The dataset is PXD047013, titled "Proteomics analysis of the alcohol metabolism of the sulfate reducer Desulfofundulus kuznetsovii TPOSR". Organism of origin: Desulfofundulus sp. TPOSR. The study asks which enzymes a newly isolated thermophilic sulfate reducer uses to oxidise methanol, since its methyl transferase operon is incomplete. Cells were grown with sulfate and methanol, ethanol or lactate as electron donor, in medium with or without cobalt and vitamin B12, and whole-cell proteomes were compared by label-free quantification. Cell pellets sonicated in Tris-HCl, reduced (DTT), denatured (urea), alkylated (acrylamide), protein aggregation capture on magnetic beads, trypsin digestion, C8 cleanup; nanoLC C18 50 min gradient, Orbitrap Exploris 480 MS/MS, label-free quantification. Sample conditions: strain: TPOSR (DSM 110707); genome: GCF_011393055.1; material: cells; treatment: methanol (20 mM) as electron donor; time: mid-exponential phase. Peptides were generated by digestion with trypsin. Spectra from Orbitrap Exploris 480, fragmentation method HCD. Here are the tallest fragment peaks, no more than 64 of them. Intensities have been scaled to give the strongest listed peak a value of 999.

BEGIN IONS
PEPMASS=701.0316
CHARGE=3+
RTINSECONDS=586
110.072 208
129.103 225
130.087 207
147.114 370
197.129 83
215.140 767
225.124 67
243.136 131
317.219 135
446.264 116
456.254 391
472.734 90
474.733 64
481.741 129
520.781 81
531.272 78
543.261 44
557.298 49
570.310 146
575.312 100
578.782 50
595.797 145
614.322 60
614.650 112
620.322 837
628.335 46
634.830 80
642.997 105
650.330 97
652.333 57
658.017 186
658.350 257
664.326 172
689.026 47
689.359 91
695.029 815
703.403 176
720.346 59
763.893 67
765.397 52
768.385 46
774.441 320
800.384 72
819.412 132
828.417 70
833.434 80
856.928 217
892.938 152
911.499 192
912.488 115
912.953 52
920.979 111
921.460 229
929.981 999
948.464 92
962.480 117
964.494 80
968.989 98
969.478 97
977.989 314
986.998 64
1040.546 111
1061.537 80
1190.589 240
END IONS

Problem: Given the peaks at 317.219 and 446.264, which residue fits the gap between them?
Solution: It works out to 129.045, which fits glutamate (E) (residue mass 129.043).

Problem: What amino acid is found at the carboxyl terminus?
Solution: That is lysine (K).

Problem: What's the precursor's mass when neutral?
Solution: Neutral mass = 3 × (m/z − 1.00728) = 2100.073 Da.

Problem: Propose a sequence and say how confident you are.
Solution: ELPARHEEVEHAKEEGIK
Conf.: 0.99

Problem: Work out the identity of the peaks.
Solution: 147.11 -> y1 +K | 317.22 -> y3 +GI | 446.26 -> y4 +E | 575.31 -> y5 +E | 703.40 -> y6 +K | 774.44 -> y7 +A | 911.50 -> y8 +H | 456.25 -> y8^2 | 1040.55 -> y9 +E | 520.78 -> y9^2 | 570.31 -> y10^2 +V | 634.83 -> y11^2 +E | 929.98 -> y16^2 | 620.32 -> y16^3 | 658.02 -> y17^3 +L | 243.14 -> b2 +EL | 833.43 -> b7 | 962.48 -> b8 +E | 481.74 -> b8^2 | 1061.54 -> b9 +V | 531.27 -> b9^2 | 1190.59 -> b10 +E | 595.80 -> b10^2 | 664.33 -> b11^2 +H | 763.89 -> b13^2 +AK | 828.42 -> b14^2 +E | 892.94 -> b15^2 +E | 977.99 -> b17^2 +GI | 129.10 -> y1-18 | 130.09 -> y1-17 | 557.30 -> y5-18 | 920.98 -> y16-18^2 | 225.12 -> b2-18 | 472.73 -> b8-18^2 | 819.41 -> b14-18^2 | 968.99 -> b17-18^2 | 969.48 -> b17-17^2 | 215.14 -> a2 | 695.03 -> precursor-18^3 | 720.35 -> int PARHEE | 110.07 -> H immonium | 658.35 -> y17^3 iso1